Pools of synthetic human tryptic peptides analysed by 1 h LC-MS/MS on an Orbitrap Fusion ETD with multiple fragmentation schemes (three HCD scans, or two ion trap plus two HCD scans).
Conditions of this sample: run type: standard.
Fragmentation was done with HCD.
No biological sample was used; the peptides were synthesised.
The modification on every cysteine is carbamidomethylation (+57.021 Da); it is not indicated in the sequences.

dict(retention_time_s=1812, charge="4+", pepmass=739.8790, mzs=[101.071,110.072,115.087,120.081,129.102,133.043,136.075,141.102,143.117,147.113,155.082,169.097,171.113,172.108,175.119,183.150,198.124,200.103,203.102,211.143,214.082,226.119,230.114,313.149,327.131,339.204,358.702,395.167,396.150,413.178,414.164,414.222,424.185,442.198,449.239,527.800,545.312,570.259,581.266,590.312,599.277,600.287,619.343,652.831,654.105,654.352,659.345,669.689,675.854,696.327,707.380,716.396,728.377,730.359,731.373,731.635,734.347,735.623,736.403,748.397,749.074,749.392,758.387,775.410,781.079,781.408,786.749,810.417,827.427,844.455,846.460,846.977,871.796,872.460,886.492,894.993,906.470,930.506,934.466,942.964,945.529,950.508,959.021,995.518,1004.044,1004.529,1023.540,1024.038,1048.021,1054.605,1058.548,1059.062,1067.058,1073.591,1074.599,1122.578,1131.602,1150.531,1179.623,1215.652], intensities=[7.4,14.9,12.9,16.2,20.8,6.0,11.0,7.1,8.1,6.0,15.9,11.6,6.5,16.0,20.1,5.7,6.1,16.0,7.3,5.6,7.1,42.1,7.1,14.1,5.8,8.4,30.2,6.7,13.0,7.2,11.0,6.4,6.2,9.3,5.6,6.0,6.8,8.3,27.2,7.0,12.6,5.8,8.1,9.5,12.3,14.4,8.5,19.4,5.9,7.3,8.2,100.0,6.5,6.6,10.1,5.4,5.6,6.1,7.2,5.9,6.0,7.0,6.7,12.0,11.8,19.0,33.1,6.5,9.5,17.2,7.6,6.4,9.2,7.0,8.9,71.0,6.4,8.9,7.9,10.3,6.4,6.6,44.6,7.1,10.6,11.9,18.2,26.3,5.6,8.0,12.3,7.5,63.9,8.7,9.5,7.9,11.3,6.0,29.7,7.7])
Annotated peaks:
m/z 175.119: y1
m/z 449.239: y3
m/z 619.343: y5
m/z 716.396: y6
m/z 358.702: y6^2
m/z 844.455: y7
m/z 1054.605: y9
m/z 527.800: y9^2
m/z 846.460: y14^2
m/z 894.993: y15^2
m/z 930.506: y16^2
m/z 959.021: y17^2
m/z 1023.540: y18^2
m/z 1067.058: y19^2
m/z 1179.623: y21^2
m/z 786.749: y21^3
m/z 810.417: y22^3
m/z 871.796: y24^3
m/z 200.103: b2
m/z 599.277: b7
m/z 696.327: b8
m/z 827.427: y7-NH3
m/z 414.222: y7-NH3^2
m/z 886.492: y15-NH3^2
m/z 950.508: y17-NH3^2
m/z 1058.548: y19-NH3^2
m/z 1122.578: y20-NH3^2
m/z 327.131: b4-NH3
m/z 413.178: b5-H2O
m/z 414.164: b5-NH3
m/z 581.266: b7-H2O
m/z 1150.531: b13-H2O
m/z 942.964: b19-H2O^2
m/z 1048.021: b21-H2O^2
m/z 101.071: a1
m/z 172.108: a2
m/z 735.623: precursor-NH3^4
m/z 141.102: int PA-CO
m/z 143.117: int GL-CO
m/z 155.082: int PG
m/z 169.097: int PA
m/z 171.113: int GL
m/z 183.150: int PL-CO
m/z 198.124: int PQ-CO
m/z 211.143: int PL
m/z 226.119: int PQ
m/z 313.149: int PQS
m/z 339.204: int PLQ
m/z 110.072: Imm-H
m/z 1024.038: y18^2 M+1
Best hit: QASGSPAPQSEGAPPRPWTPLQPGLHHR (confidence 99%)
Modified residues: none
Formula: C130H198N42O38
Precursor mass error: +0.6 ppm
Neutral mass: 2955.487 Da
Order taken from the database: Q1-A2, S3-G4, S5-P6, P15-T19, P20-L21, G24-L25